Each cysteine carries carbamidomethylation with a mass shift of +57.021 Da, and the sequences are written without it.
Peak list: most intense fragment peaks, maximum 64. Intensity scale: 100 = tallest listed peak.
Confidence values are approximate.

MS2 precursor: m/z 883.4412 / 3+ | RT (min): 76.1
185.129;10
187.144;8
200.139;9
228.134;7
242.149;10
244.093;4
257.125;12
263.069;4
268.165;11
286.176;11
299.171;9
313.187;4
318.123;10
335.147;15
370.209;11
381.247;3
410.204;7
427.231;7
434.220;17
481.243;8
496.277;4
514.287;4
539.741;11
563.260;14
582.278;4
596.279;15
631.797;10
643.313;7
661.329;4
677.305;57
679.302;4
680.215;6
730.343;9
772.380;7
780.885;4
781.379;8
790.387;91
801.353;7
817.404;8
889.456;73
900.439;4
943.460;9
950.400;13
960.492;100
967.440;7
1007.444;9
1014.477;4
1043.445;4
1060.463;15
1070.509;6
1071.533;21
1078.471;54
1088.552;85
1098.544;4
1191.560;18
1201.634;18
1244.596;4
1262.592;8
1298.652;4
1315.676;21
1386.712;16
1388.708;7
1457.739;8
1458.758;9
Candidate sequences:
1. IATLDM[Oxidation]SSDQIAANLQAVINEVCR - secure
Formula: C109H186N32O40S2
Monoisotopic mass: 2647.2946 Da
Mass error: +2.7 ppm
Intensity explained: 82%
Precursor neutral mass: 2647.302 Da
Order taken from the database: I1-A2, L4-D5, M6-Q10, C23-R24
Peaks accounted for: y2 335.147; y3 434.220; y4 563.260; y5 677.305; y6 790.387; y7 889.456; y8 960.492; y9 1088.552; y10 1201.634; y11 1315.676; y12 1386.712; b2 185.129; b3 286.176; b5 514.287; b10 1078.471; b11 1191.560; b12 1262.592; y2-NH3 318.123; y6-H2O 772.380; y8-NH3 943.460; y9-NH3 1071.533; y11-NH3 1298.652; b3-H2O 268.165; b4-H2O 381.247; b5-H2O 496.277; b6-H2O 643.313; b7-H2O 730.343; b10-CH4SO 1014.477; b10-H2O 1060.463; NL-CO internal 200.139; NL internal 228.134; QI internal 242.149; DQ internal 244.093; AAN internal 257.125; DM[Oxidation] internal 263.069; ANL internal 299.171; QIA internal 313.187; IAAN internal 370.209; ANLQ internal 427.231

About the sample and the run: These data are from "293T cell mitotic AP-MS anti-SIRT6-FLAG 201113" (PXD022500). The material is from Homo sapiens. Sample details: strain: HEK293T; material: cells; treatment: paclitaxel (mitotic arrest); time: mitosis; medium: DMEM with 10% fetal bovine serum; extract: anti-FLAG immunoprecipitation, in-gel digest. Proteolysis: trypsin. Data were collected with HCD fragmentation on Q Exactive HF.